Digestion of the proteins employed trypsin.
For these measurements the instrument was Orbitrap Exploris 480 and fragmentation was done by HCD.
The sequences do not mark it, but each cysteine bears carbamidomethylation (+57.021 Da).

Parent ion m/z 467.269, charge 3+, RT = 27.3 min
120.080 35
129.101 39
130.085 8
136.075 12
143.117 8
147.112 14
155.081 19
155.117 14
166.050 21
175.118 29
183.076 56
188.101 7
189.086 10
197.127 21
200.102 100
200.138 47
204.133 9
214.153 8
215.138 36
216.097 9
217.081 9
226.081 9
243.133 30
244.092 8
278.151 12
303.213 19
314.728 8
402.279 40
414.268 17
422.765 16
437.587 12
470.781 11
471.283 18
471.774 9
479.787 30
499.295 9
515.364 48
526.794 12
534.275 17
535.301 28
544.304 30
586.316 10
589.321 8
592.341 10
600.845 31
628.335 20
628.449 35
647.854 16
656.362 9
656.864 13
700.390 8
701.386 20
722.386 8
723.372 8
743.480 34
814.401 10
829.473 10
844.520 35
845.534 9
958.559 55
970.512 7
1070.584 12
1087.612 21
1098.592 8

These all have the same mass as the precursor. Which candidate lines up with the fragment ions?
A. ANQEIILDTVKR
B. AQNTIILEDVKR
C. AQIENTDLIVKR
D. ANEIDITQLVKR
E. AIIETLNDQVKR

It's C: AQIENTDLIVKR.

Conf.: 0.99
Marked peaks:
y1: 175.118
b2-NH3: 183.076
int(NT-CO): 188.101
int(TD-CO): 189.086
b2: 200.102
int(IE-CO): 215.138
int(NT): 216.097
int(TD): 217.081
int(EN-H2O): 226.081
int(IE): 243.133
int(EN): 244.092
y2: 303.213
y5^2+: 314.728
y3: 402.279
y7^2+: 422.765
y8-H2O^2+: 470.781
y8-NH3^2+: 471.283
y8^2+: 479.787
y4: 515.364
y9-H2O^2+: 535.301
y9^2+: 544.304
y10-NH3^2+: 592.341
y10^2+: 600.845
y5: 628.449
y11-NH3^2+: 656.362
y11-NH3^2+ iso1: 656.864
y6: 743.480
y7: 844.520
y8: 958.559
y9-NH3: 1070.584
y9: 1087.612